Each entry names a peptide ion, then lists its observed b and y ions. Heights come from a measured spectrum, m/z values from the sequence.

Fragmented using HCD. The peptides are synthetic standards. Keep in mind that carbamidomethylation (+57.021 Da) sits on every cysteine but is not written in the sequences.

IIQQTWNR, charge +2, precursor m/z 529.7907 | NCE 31
<pre>
#1 175.12: 0.070 "y1"
#2 227.18: 0.180 "b2"
#3 288.65: 0.020 "y4^2"
#4 289.16: 0.100 "y2"
#5 355.23: 0.060 "b3"
#6 416.71: 0.040 "y6^2"
#7 473.25: 0.030 "y7^2"
#8 475.24: 0.150 "y3"
#9 576.29: 0.290 "y4"
#10 704.35: 0.470 "y5"
#11 832.41: 1.000 "y6"
#12 945.49: 0.130 "y7"
</pre>

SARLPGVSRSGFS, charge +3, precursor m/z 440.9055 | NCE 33
<pre>
#1 106.05: 0.510 "y1"
#2 158.09: 0.010 "b3^2"
#3 159.08: 0.100 "b2"
#4 214.63: 0.020 "b4^2"
#5 253.12: 0.050 "y2"
#6 263.16: 0.060 "b5^2"
#7 291.67: 0.070 "b6^2"
#8 315.18: 0.270 "b3"
#9 341.21: 0.020 "b7^2"
#10 397.17: 0.010 "y4"
#11 428.26: 0.320 "b4"
#12 447.23: 0.040 "y9^2"
#13 462.77: 0.110 "b9^2"
#14 506.29: 0.060 "b10^2"
#15 534.80: 0.840 "b11^2"
#16 553.27: 0.110 "y5"
#17 581.82: 0.160 "y11^2"
#18 582.34: 1.000 "b6"
#19 608.33: 0.440 "b12^2"
#20 617.34: 0.150 "y12^2"
#21 640.30: 0.970 "y6"
#22 681.40: 0.070 "b7"
#23 739.37: 0.090 "y7"
#24 796.39: 0.210 "y8"
#25 893.45: 0.030 "y9"
#26 1068.59: 0.020 "b11"
</pre>

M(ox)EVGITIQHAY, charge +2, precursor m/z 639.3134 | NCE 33
<pre>
#1 182.08: 0.300 "y1"
#2 253.12: 0.060 "y2"
#3 277.09: 1.000 "b2"
#4 376.15: 0.770 "b3"
#5 390.18: 0.730 "y3"
#6 433.18: 0.130 "b4"
#7 518.24: 0.230 "y4"
#8 546.26: 0.060 "b5"
#9 631.32: 0.170 "y5"
#10 647.31: 0.040 "b6"
#11 732.37: 0.480 "y6"
#12 760.39: 0.020 "b7"
#13 845.45: 0.120 "y7"
#14 888.45: 0.040 "b8"
#15 902.47: 0.710 "y8"
#16 1001.54: 0.340 "y9"
#17 1130.58: 0.050 "y10"
</pre>

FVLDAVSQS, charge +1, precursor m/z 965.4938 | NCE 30
<pre>
#1 234.11: 0.150 "y2"
#2 247.14: 0.690 "b2"
#3 321.14: 0.250 "y3"
#4 360.23: 0.150 "b3"
#5 420.21: 0.070 "y4"
#6 475.26: 0.470 "b4"
#7 546.29: 1.000 "b5"
#8 645.36: 0.170 "b6"
#9 732.39: 0.050 "b7"
</pre>

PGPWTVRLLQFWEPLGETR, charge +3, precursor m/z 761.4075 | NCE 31
<pre>
#1 155.08: 0.120 "b2"
#2 175.12: 0.070 "y1"
#3 276.17: 0.160 "y2"
#4 336.69: 0.240 "y6^2"
#5 397.72: 0.040 "b7^2"
#6 438.21: 0.020 "b4"
#7 454.26: 0.040 "b8^2"
#8 462.23: 0.110 "y4"
#9 510.80: 0.020 "b9^2"
#10 574.83: 0.180 "b10^2"
#11 575.31: 0.170 "y5"
#12 648.37: 0.160 "b11^2"
#13 672.37: 1.000 "y6"
#14 741.41: 0.060 "b12^2"
#15 801.41: 0.310 "y7"
#16 805.93: 0.140 "b13^2"
#17 822.95: 0.050 "y13^2"
#18 872.48: 0.080 "y14^2"
#19 907.51: 0.040 "b8"
#20 911.00: 0.010 "b15^2"
#21 923.00: 0.250 "y15^2"
#22 987.49: 0.200 "y8"
#23 1016.04: 0.170 "y16^2"
#24 1020.60: 0.050 "b9"
#25 1064.57: 0.140 "y17^2"
#26 1093.08: 0.400 "y18^2"
#27 1134.56: 0.130 "y9"
#28 1148.66: 0.100 "b10"
#29 1262.62: 0.040 "y10"
#30 1295.73: 0.100 "b11"
#31 1610.85: 0.020 "b13"
</pre>

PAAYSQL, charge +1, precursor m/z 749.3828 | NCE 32
<pre>
#1 169.10: 0.350 "b2"
#2 240.13: 1.000 "b3"
#3 260.16: 0.120 "y2"
#4 347.19: 0.110 "y3"
#5 403.20: 0.290 "b4"
#6 490.23: 0.150 "b5"
</pre>

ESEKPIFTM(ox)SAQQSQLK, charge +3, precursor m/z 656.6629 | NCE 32
<pre>
#1 147.11: 0.267 "y1"
#2 217.08: 0.040 "b2"
#3 260.20: 0.200 "y2"
#4 388.26: 0.107 "y3"
#5 475.29: 0.480 "y4"
#6 518.76: 0.040 "y9^2"
#7 569.28: 0.107 "y10^2"
#8 571.27: 0.027 "b5"
#9 603.35: 0.427 "y5"
#10 684.36: 0.187 "b6"
#11 731.40: 0.733 "y6"
#12 747.35: 0.040 "b13^2"
#13 802.44: 0.440 "y7"
#14 831.42: 0.147 "b7"
#15 889.47: 1.000 "y8"
#16 932.47: 0.133 "b8"
#17 1036.51: 0.160 "y9"
</pre>

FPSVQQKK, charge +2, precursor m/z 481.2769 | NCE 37
<pre>
#1 147.11: 0.220 "y1"
#2 245.13: 0.130 "b2"
#3 275.21: 0.170 "y2"
#4 315.70: 0.020 "y5^2"
#5 332.16: 0.040 "b3"
#6 359.22: 0.070 "y6^2"
#7 403.27: 0.130 "y3"
#8 407.74: 1.000 "y7^2"
#9 431.23: 0.020 "b4"
#10 531.32: 0.170 "y4"
#11 559.29: 0.020 "b5"
#12 630.39: 0.280 "y5"
#13 717.43: 0.990 "y6"
#14 814.48: 0.290 "y7"
</pre>

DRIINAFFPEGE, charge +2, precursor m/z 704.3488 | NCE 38
<pre>
#1 148.06: 0.250 "y1"
#2 205.08: 0.230 "y2"
#3 272.14: 0.110 "b2"
#4 334.12: 0.110 "y3"
#5 342.20: 0.030 "b6^2"
#6 385.22: 0.050 "b3"
#7 431.18: 1.000 "y4"
#8 498.30: 0.070 "b4"
#9 578.25: 0.110 "y5"
#10 612.35: 0.190 "b5"
#11 683.38: 0.440 "b6"
#12 830.45: 0.680 "b7"
#13 977.52: 0.450 "b8"
#14 1203.62: 0.060 "b10"
</pre>